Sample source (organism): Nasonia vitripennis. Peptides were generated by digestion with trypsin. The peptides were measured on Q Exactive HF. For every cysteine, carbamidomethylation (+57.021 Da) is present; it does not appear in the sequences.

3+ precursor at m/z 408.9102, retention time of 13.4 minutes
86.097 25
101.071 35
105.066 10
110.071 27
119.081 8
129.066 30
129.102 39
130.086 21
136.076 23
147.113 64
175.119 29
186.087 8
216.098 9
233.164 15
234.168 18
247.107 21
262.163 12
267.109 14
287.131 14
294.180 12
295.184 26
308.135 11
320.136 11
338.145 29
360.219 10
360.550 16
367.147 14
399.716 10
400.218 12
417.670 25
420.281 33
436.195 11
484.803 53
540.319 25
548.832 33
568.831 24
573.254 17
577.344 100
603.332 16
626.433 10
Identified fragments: 175.119 y1, 626.433 y5, 420.281 y7^2, 484.803 y8^2, 548.832 y9^2, 577.344 y10^2, 129.066 b2, 540.319 y9-NH3^2, 568.831 y10-NH3^2, 101.071 a2, 186.087 internal-GQ, 86.097 imm L/I
Proposed sequence: AGQEGRPILKR
Confidence: firm, 99%
Also possible: none in contention
Monoisotopic mass: 1223.7099 Da
Precursor mass error: -0.9 ppm
Intensity explained: 44%
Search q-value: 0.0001
Neutral mass: 1223.709 Da